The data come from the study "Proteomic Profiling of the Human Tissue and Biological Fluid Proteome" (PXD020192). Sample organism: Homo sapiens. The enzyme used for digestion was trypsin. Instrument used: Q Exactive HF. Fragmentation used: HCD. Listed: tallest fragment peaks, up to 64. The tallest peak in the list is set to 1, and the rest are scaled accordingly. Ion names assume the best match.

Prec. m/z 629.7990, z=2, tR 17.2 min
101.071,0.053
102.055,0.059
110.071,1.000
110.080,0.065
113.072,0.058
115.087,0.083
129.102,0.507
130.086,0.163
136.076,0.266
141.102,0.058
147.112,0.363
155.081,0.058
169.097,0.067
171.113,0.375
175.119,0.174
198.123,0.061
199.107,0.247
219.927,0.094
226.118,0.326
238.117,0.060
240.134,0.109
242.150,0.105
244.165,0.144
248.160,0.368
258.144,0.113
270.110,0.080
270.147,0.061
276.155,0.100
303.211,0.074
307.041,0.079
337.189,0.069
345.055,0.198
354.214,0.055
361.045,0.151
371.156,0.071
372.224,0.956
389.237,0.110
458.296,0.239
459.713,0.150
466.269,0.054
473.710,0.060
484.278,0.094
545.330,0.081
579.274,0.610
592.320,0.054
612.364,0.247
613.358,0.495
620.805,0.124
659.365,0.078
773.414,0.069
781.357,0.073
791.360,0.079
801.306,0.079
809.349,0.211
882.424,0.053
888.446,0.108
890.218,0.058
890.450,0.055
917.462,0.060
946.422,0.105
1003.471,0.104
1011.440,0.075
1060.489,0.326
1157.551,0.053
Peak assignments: 129.102 y1-H2O, 130.086 y1-NH3, 147.112 y1, 171.113 a2, 199.107 b2, 238.117 b3-H2O, 248.160 y2, 270.110 int PGD, 371.156 b4, 458.296 y4, 545.330 y5, 579.274 y11++, 659.365 y6, 773.414 y7, 801.306 b8, 888.446 y8, 1003.471 y9, 1011.440 b10, 1060.489 y10, 1157.551 y11
Best hit: TPGDDNNSPITK
Confidence: 99%
Alternatives: none found
Modified residues: none | Mass error: -0.2 ppm | Intensity explained: 38% | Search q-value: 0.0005 | Species: Homo sapiens | Termini: one end was not made by the enzyme